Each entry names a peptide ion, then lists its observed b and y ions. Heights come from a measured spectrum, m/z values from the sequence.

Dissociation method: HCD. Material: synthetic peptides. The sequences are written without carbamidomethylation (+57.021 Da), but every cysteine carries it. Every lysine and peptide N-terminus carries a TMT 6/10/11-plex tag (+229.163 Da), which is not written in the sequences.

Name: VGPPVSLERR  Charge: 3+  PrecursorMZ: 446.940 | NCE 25
- 166.11 100 <y2^2+>
- 175.12 20 <y1>
- 386.26 60 <b2>
- 582.85 40 <b9^2+>
- 1008.59 40 <b8>

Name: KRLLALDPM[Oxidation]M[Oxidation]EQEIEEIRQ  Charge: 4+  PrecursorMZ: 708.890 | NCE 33
- 147.08 5 <y1>
- 303.18 9 <y2>
- 416.26 12 <y3>
- 423.62 14 <b7^3+>
- 455.97 13 <b8^3+>
- 504.98 19 <b9^3+>
- 520.87 1 <b5^2+>
- 545.30 10 <y4>
- 553.99 7 <b10^3+>
- 577.41 4 <b6^2+>
- 597.01 10 <b11^3+>
- 634.93 100 <b7^2+>
- 639.69 6 <b12^3+>
- 674.35 24 <y5>
- 682.71 5 <b13^3+>
- 683.45 3 <b8^2+>
- 756.97 18 <b9^2+>
- 763.42 2 <b15^3+>
- 782.85 2 <y12^2+>
- 787.43 18 <y6>
- 830.49 3 <b10^2+>
- 895.01 4 <b11^2+>
- 916.47 13 <y7>
- 959.04 1 <b12^2+>
- 1023.56 2 <b13^2+>
- 1044.53 7 <y8>
- 1173.57 3 <y9>
- 1268.85 2 <b7>

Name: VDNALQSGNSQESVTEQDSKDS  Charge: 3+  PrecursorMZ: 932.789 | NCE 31
- 329.24 7 <b1>
- 444.27 10 <b2>
- 454.73 8 <y6^2+>
- 558.31 9 <b3>
- 578.33 16 <y3>
- 619.31 2 <y9^2+>
- 629.35 42 <b4>
- 662.83 3 <y10^2+>
- 665.37 51 <y4>
- 742.43 89 <b5>
- 780.39 59 <y5>
- 870.49 100 <b6>
- 908.45 47 <y6>
- 957.52 28 <b7>
- 1014.54 15 <b8>
- 1037.49 39 <y7>
- 1128.58 24 <b9>
- 1138.54 89 <y8>
- 1215.62 15 <b10>
- 1237.61 14 <y9>
- 1324.64 22 <y10>
- 1343.68 5 <b11>
- 1453.69 7 <y11>
- 1472.72 6 <b12>

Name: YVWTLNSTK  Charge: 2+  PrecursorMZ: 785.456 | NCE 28
- 376.28 30 <y1>
- 393.23 84 <b1>
- 477.32 18 <y2>
- 492.30 100 <b2>
- 564.36 22 <y3>
- 678.38 91 <b3>
- 779.43 42 <b4>
- 791.48 41 <y5>
- 892.51 73 <b5>
- 1006.56 14 <b6>
- 1078.61 68 <y7>
- 1093.59 6 <b7>
- 1177.68 40 <y8>
- 1194.64 6 <b8>

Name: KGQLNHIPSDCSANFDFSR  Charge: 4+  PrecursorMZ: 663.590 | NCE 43
- 175.12 32 <y1>
- 262.15 4 <y2>
- 294.22 6 <b1^2+>
- 322.73 3 <b2^2+>
- 379.57 4 <b6^3+>
- 386.76 23 <b3^2+>
- 409.22 31 <y3>
- 443.30 20 <b4^2+>
- 500.32 100 <b5^2+>
- 524.25 5 <y4>
- 568.85 45 <b6^2+>
- 587.43 6 <b1>
- 625.39 5 <b7^2+>
- 671.31 6 <y5>
- 772.51 5 <b3>
- 785.36 6 <y6>
- 856.39 5 <y7>
- 885.59 2 <b4>
- 943.43 5 <y8>
- 999.64 15 <b5>
- 1103.46 6 <y9>
- 1218.48 2 <y10>
- 1305.52 4 <y11>
- 1402.57 4 <y12>

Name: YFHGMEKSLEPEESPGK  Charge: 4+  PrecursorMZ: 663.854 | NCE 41
- 265.68 54 <y3^2+>
- 309.19 4 <y4^2+>
- 339.18 30 <b3^2+>
- 367.69 40 <b4^2+>
- 376.28 44 <y1>
- 393.23 28 <b1>
- 433.30 89 <y2>
- 451.25 22 <b7^3+>
- 480.26 31 <b8^3+>
- 497.74 10 <b6^2+>
- 517.95 5 <b9^3+>
- 530.35 100 <y3>
- 540.30 46 <b2>
- 560.97 9 <b10^3+>
- 593.32 7 <b11^3+>
- 617.38 29 <y4>
- 676.37 13 <b7^2+>
- 677.36 16 <b3>
- 719.88 21 <b8^2+>
- 734.38 9 <b4>
- 746.42 13 <y5>
- 776.42 10 <b9^2+>
- 840.94 24 <b10^2+>
- 875.47 7 <y6>
- 889.47 4 <b11^2+>
- 953.99 4 <b12^2+>
- 972.52 6 <y7>
- 994.47 6 <b6>

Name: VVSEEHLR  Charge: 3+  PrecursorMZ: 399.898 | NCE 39
- 175.12 58 <y1>
- 213.13 32 <y3^2+>
- 288.20 53 <y2>
- 329.24 100 <b1>
- 425.26 44 <y3>
- 428.31 58 <b2>
- 515.34 36 <b3>
- 554.30 20 <y4>
- 644.38 20 <b4>
- 683.35 7 <y5>
- 770.38 12 <y6>
- 773.42 8 <b5>
- 869.45 6 <y7>

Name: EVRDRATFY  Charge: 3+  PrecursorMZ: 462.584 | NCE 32
- 182.08 44 <y1>
- 307.69 8 <b3^2+>
- 329.15 10 <y2>
- 359.21 100 <b1>
- 365.21 18 <b4^2+>
- 443.26 4 <b5^2+>
- 458.28 4 <b2>
- 464.74 1 <y7^2+>
- 478.78 1 <b6^2+>
- 514.27 87 <y8^2+>
- 529.30 4 <b7^2+>
- 602.84 3 <b8^2+>
- 657.34 7 <y5>
- 772.36 5 <y6>

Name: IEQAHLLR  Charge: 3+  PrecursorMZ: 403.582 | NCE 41
- 175.12 97 <y1>
- 269.68 17 <y4^2+>
- 288.20 32 <y2>
- 343.25 65 <b1>
- 401.29 63 <y3>
- 472.30 100 <b2>
- 538.35 25 <y4>
- 600.36 51 <b3>
- 609.38 10 <y5>
- 671.39 11 <b4>
- 737.44 1 <y6>
- 866.48 4 <y7>

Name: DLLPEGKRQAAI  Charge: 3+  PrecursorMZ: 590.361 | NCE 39
- 132.10 8 <y1>
- 203.14 8 <y2>
- 345.20 59 <b1>
- 458.28 71 <b2>
- 486.81 48 <y7^2+>
- 558.34 3 <y5>
- 571.37 100 <b3>
- 599.86 43 <y9^2+>
- 606.37 12 <b7^2+>
- 656.40 22 <y10^2+>
- 668.42 2 <b4>
- 684.42 6 <b8^2+>
- 712.94 27 <y11^2+>
- 797.46 24 <b5>
- 972.62 3 <y7>
- 1198.71 17 <y9>
- 1311.79 2 <y10>

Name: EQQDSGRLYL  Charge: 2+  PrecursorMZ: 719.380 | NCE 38
- 132.10 2 <y1>
- 295.17 26 <y2>
- 359.21 51 <b1>
- 408.25 1 <y3>
- 487.27 26 <b2>
- 515.76 67 <b7^2+>
- 564.35 2 <y4>
- 572.30 11 <b8^2+>
- 615.33 19 <b3>
- 621.37 6 <y5>
- 653.83 20 <b9^2+>
- 708.40 100 <y6>
- 730.36 96 <b4>
- 817.39 10 <b5>
- 823.43 7 <y7>
- 874.41 10 <b6>
- 951.49 8 <y8>
- 1079.55 18 <y9>